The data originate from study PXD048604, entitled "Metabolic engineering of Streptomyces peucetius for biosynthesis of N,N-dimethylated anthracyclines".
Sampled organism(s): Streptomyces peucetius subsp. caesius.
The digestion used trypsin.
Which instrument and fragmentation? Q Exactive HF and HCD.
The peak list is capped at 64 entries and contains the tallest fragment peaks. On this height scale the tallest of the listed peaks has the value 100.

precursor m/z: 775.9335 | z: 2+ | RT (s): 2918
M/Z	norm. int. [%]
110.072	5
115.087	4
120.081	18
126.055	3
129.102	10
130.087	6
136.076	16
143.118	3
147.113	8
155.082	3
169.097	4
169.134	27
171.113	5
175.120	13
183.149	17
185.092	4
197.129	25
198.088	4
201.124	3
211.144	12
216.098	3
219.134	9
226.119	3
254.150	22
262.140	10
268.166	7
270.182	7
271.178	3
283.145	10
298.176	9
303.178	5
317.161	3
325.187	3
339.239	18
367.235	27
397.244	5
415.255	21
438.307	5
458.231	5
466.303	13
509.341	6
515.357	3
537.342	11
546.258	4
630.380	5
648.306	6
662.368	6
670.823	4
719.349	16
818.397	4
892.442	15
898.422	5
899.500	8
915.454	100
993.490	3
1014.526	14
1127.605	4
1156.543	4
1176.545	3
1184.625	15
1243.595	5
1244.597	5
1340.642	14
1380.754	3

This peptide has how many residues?
Peptide length = 15 residues.

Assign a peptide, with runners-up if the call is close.
VAPVGLVPGLSEEQR (confidence 0.99)

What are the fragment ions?
175.120 = y1 | 303.178 = y2 | 818.397 = y7 | 915.454 = y8 | 458.231 = y8^2 | 1014.526 = y9 | 1127.605 = y10 | 1184.625 = y11 | 1380.754 = y13 | 171.113 = b2 | 268.166 = b3 | 367.235 = b4 | 537.342 = b6 | 898.422 = y8-17 | 143.118 = a2 | 339.239 = a4 | 254.150 = int(PVG) | 270.182 = int(VGL) | 325.187 = int(APVG) | 466.303 = int(PVGLV)

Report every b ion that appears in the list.
b2, b3, b4 and b6.